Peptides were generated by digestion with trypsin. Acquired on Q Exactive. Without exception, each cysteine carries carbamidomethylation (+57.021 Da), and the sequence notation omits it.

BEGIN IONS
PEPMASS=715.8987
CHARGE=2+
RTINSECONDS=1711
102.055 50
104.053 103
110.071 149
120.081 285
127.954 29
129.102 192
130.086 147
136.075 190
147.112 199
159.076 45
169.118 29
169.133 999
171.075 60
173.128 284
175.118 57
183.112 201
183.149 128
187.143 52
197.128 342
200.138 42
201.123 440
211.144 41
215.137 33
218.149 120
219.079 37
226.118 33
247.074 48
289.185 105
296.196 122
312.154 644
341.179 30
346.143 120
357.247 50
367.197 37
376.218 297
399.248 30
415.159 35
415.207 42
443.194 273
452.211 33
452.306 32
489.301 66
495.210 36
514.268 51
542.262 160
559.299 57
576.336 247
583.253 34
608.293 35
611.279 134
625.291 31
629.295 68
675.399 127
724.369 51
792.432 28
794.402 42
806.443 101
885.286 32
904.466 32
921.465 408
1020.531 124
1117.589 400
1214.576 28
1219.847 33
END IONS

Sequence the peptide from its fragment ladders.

Precursor m/z 715.8987, charge 2+, neutral mass 1429.783 Da.

y series read C-terminus first; origin at water plus a proton (19.018):
y1 147.112: +128.094 = K
y2 218.149: +71.037 = A
y3 289.185: +71.036 = A
y4 376.218: +87.033 = S
y5 489.301: +113.083 = L/I
y6 576.336: +87.035 = S
y7 675.399: +99.063 = V
y8 806.443: +131.044 = M
y9 921.465: +115.022 = D
y10 1020.531: +99.066 = V
y11 1117.589: +97.058 = P
What remains between the final y ion and the whole peptide (MH+)? 313.20 = a stretch of undetermined residues

Reading, N- to C-terminus: [313.20]PVDMVSLSAAK (unresolved stretches are given as masses). Each L may be isoleucine.

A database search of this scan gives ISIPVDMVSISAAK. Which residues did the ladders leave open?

Gap 313.20 -> ISI (313.200)
Calculated mass 1429.785 Da; observed 1429.783 Da.

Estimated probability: 99%
Ions assigned: 169.133 = internal PV-CO; 312.154 = internal PVD; 201.123 = b2; 921.465 = y9; 1117.589 = y11; 197.128 = internal PV; 376.218 = y4; 173.128 = a2; 443.194 = internal PVDM; 576.336 = y6; 183.112 = b2-H2O; 147.112 = y1; 129.102 = y1-H2O; 542.262 = internal PVDMV; 130.086 = y1-NH3; 183.149 = internal IP-CO; 675.399 = y7; 1020.531 = y10; 296.196 = b3-H2O; 346.143 = internal VDM; 218.149 = y2; 289.185 = y3; 104.053 = imm(M); 806.443 = y8; 629.295 = internal PVDMVS; 489.301 = y5; 559.299 = y11 2+; 247.074 = internal DM; 159.076 = internal SA; 200.138 = y2-H2O; 211.144 = internal IP; 219.079 = internal DM-CO